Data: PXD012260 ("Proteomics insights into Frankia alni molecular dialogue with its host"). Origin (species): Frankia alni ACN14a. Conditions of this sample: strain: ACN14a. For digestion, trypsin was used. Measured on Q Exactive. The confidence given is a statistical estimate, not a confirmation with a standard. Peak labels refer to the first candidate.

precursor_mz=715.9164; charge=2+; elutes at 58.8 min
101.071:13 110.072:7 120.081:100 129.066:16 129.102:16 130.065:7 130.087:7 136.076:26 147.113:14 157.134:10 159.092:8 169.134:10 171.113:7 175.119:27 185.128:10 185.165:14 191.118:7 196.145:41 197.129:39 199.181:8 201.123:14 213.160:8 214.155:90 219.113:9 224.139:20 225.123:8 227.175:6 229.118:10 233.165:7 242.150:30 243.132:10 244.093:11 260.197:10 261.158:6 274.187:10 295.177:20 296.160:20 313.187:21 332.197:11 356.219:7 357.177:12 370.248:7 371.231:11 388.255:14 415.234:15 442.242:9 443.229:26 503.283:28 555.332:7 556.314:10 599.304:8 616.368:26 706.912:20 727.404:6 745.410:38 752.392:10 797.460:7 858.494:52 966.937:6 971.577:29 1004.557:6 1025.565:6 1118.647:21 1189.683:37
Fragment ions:
147.113: y1
260.197: y2
388.255: y3
503.283: y4
616.368: y5
745.410: y6
858.494: y7
971.577: y8
1118.647: y9
1189.683: y10
242.150: b2
313.187: b3
129.102: y1-H2O
130.087: y1-NH3
370.248: y3-H2O
371.231: y3-NH3
727.404: y6-H2O
224.139: b2-H2O
225.123: b2-NH3
295.177: b3-H2O
296.160: b3-NH3
442.242: b4-H2O
443.229: b4-NH3
555.332: b5-H2O
556.314: b5-NH3
797.460: b7-H2O
1025.565: b9-H2O
101.071: a1
214.155: a2
706.912: prec-H2O^2+
157.134: int IA-CO
185.128: int IA
191.118: int AF-CO
199.181: int LL-CO
201.123: int ID-CO
219.113: int AF
227.175: int LL
229.118: int ID
233.165: int FL-CO
243.132: int LE
244.093: int DQ
261.158: int FL
332.197: int IAF
356.219: int LLE
357.177: int IDQ
120.081: imm F
Proposed peptides: {"QIAFLLEIDQLK": "99%"}
Theoretical neutral mass: 1429.8181 Da; Explained intensity: 76%; Bond coverage: 10 of 11; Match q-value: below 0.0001; Protein: HD domain-containing protein (FRAAL4334, Q0RHP9); Residues: 19-30; Protein's organism: Frankia alni